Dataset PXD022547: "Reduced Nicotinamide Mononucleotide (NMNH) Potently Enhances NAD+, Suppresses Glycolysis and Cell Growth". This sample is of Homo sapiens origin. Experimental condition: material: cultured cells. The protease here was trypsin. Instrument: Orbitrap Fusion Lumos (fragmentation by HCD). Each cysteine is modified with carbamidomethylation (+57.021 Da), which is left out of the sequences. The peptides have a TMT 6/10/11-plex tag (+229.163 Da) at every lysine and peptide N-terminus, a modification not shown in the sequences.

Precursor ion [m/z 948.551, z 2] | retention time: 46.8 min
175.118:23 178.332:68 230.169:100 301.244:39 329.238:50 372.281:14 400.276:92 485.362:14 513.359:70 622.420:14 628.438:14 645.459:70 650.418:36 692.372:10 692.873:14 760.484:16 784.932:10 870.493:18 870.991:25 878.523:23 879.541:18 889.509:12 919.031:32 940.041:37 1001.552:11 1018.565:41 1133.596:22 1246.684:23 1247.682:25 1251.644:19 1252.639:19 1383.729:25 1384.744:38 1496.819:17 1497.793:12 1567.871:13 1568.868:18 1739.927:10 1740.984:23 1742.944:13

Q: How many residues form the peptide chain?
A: Its length is 12 residues.

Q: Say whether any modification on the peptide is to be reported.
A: No, none.

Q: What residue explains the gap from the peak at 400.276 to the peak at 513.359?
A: The peaks are 113.083 apart, matching leucine or isoleucine (L/I) with residue mass 113.084.

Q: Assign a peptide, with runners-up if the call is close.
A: VALHLDEEDKLR (prob. 0.99)

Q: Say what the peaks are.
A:
y1 175.118
cleaved tag 230.169
a1 301.244
b1 329.238
a2 372.281
b2 400.276
a3 485.362
b3 513.359
a4 622.420
y3-NH3 628.438
y3 645.459
b4 650.418
y9++ 692.372
y9++ isotope 692.873
y4 760.484
b6 878.523
p-NH3++ 940.041
y6-NH3 1001.552
y6 1018.565
y7 1133.596
y8 1246.684
y8 isotope 1247.682
b9 1251.644
b9 isotope 1252.639
y9 1383.729
y9 isotope 1384.744
y10 1496.819
y11 1567.871
y11 isotope 1568.868

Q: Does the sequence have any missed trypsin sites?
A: 1, on the C-terminal side of K10.

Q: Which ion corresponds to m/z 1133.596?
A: The peak at m/z 1133.596 comes from y7, that is, the last 7 residues (DEEDKLR), charge 1+.

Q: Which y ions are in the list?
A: y1, y3, y4, y6, y7, y8, y9, y10 and y11.

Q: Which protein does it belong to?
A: Kynureninase (KYNU, Q16719), residues 29 to 40.